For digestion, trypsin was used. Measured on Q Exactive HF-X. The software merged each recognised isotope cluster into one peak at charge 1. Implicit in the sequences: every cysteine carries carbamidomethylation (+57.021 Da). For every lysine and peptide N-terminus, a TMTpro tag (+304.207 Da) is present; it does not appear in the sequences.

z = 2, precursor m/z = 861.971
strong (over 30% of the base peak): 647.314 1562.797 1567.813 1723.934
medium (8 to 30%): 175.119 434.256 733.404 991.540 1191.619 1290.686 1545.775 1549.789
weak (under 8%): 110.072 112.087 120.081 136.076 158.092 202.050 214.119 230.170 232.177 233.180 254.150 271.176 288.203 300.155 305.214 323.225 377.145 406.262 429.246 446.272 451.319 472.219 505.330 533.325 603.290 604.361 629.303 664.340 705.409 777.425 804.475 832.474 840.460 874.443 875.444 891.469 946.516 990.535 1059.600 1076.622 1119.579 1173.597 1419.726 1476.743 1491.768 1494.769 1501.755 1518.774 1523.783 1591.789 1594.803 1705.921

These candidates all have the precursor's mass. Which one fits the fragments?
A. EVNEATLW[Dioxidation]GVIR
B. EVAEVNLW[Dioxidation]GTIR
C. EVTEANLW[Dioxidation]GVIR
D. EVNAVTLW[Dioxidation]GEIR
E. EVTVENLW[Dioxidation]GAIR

Choose B, EVAEVNLW[Dioxidation]GTIR. b and y ions with a match: 4 for A, 15 for B, 4 for C, 4 for D and 4 for E.

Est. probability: 90%
Assignments: 175.12 = y1, 288.20 = y2, 446.27 = y4, 664.34 = y5, 777.43 = y6, 891.47 = y7, 990.54 = y8, 1119.58 = y9, 434.26 = b1, 533.33 = b2, 604.36 = b3, 733.40 = b4, 832.47 = b5, 946.52 = b6, 1059.60 = b7, 158.09 = y1-NH3, 271.18 = y2-NH3, 429.25 = y4-NH3, 647.31 = y5-NH3, 874.44 = y7-NH3, 1173.60 = y10-NH3, 406.26 = a1, 505.33 = a2, 705.41 = a4, 804.48 = a5, 300.16 = internal-VAE, 377.15 = internal-W[Dioxidation]GT, 112.09 = imm R-NH3, 305.21 = cleaved tag